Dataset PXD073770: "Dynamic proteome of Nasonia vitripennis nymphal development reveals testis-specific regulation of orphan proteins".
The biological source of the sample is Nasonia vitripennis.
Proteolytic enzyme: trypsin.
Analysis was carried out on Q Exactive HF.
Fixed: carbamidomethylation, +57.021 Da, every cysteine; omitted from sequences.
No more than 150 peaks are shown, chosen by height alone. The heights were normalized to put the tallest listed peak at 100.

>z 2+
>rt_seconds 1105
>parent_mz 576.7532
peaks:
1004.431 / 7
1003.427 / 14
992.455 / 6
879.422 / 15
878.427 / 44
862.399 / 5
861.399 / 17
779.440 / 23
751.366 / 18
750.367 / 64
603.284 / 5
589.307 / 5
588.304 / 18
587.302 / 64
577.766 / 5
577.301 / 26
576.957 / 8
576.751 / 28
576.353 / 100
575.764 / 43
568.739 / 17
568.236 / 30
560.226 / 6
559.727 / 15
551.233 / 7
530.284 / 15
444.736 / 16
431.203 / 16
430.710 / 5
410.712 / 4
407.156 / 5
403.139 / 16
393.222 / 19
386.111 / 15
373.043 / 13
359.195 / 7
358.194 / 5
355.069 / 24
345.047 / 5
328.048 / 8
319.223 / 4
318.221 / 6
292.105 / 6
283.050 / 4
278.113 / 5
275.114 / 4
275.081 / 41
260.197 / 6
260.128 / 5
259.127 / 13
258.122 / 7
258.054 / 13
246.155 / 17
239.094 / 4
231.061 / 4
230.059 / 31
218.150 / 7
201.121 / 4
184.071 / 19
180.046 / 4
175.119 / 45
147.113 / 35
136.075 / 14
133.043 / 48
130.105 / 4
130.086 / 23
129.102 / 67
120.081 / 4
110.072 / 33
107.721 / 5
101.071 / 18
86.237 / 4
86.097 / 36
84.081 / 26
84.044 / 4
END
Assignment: CNQYGHFAR [near certain, 99%]
PTMs: only the fixed ones | Formula: C49H69N17O14S | Matched intensity: 48% | Bond coverage: 8 of 8 | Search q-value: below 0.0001 | Protein match: CCHC-type domain-containing protein (100114151, A0A7M7HBL7) | Protein's organism: Nasonia vitripennis | Observed mass: 1151.492 Da
Explained peaks:
84.044: Imm-Q-NH3
101.071: Imm-Q
110.072: Imm-H
120.081: Imm-F
133.043: a1+
136.075: Imm-Y
175.119: y1+
246.155: y2+
258.054: b2-NH3+
275.081: b2+
386.111: b3-NH3+
393.222: y3+
403.139: b3+
431.203: y7-NH3++
530.284: y4+
568.236: parent-NH3++
568.739: parent-NH3++ isotope
576.751: parent++
587.302: y5+
588.304: y5+ isotope
589.307: y5+ 2nd isotope
750.367: y6+
751.366: y6+ isotope
861.399: y7-NH3+
862.399: y7-NH3+ isotope
878.427: y7+
992.455: y8+